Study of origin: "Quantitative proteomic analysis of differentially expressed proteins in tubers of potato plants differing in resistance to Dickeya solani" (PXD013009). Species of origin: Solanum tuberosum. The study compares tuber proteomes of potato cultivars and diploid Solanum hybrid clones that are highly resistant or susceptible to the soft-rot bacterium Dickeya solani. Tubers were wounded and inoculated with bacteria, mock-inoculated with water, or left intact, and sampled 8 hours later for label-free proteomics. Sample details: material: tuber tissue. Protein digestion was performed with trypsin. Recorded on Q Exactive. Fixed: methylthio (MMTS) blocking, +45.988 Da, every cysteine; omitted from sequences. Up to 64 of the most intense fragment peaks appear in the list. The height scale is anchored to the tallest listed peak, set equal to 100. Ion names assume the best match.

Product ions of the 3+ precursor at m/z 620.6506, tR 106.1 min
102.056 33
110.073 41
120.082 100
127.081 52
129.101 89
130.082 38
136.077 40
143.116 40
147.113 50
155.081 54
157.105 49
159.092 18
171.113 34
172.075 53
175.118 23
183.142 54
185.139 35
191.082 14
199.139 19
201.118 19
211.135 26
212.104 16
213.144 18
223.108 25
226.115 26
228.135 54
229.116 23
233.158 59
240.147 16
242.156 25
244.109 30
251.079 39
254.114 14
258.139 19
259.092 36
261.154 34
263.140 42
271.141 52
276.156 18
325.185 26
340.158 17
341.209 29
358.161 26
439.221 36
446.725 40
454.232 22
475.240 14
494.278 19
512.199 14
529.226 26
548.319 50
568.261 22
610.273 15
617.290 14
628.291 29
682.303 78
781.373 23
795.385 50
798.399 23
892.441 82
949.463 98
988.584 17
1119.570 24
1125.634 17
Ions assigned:
949.463 → y8+
129.101 → y1-H2O+
892.441 → y7+
682.303 → y5+
228.135 → internal GLG
271.141 → b3+
147.113 → y1+
795.385 → y6+
446.725 → y7++
136.077 → imm. Y
439.221 → y3+
102.056 → imm. E
628.291 → b6+
358.161 → internal VEE
529.226 → b5+
325.185 → internal PLN
1119.570 → y10+
781.373 → b8-NH3+
798.399 → b8+
568.261 → y4+
454.232 → internal PLNE
276.156 → y2+
254.114 → b3-NH3+
512.199 → b5-NH3+
475.240 → y8++
617.290 → internal PLNEY
Ranking:
#1 NGVEEVLGLGPLNEYEK [0.99]
Elemental formula: C82H130N20O29
Theoretical neutral mass: 1858.9313 Da
Explained intensity: 45%
Source protein: Malate dehydrogenase (mMDH, Q8L6B7)
Residues: 306-322
Taxon: Solanum tuberosum